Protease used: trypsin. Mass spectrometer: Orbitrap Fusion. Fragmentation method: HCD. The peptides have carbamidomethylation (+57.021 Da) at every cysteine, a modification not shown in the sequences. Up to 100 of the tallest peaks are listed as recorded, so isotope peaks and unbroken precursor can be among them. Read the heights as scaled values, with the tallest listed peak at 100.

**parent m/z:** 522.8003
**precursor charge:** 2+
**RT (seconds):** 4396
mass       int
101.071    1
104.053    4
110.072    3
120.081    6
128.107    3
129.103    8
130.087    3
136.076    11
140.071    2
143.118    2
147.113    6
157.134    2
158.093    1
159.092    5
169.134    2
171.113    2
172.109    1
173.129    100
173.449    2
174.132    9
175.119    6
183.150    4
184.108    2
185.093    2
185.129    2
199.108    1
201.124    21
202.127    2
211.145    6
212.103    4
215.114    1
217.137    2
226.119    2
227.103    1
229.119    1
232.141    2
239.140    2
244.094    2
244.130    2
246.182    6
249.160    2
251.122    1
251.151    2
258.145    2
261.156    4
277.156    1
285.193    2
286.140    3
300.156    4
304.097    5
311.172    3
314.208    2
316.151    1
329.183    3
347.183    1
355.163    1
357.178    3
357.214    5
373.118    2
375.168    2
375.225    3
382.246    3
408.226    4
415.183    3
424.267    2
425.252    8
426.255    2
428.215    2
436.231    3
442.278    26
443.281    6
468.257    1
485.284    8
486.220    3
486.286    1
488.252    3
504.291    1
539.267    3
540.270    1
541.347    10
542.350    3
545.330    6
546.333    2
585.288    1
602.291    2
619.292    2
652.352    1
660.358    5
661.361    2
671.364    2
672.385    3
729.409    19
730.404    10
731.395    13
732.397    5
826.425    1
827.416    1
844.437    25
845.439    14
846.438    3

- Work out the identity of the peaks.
  147.113 → y1
246.182 → y2
375.225 → y3
545.330 → y5
660.358 → y6
731.395 → y7
201.124 → b2
314.208 → b3
129.103 → y1-H2O
130.087 → y1-NH3
357.214 → y3-H2O
173.129 → a2
244.094 → internal-ADG
286.140 → internal-DGI
300.156 → internal-IAD
357.178 → internal-IADG
415.183 → internal-DGIE
174.132 → a2 isotope
202.127 → b2 isotope
546.333 → y5 isotope
661.361 → y6 isotope
732.397 → y7 isotope

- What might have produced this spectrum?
  SLIADGIEVK
Estimated confidence: 99%
Probable second peptide in the scan: SIDGMVPIGR/2 at m/z 522.78, with y1 175.119, y2 232.141, b3 316.151, y4 442.278, y5 541.347, y6 672.385, y7 729.409, y8 844.437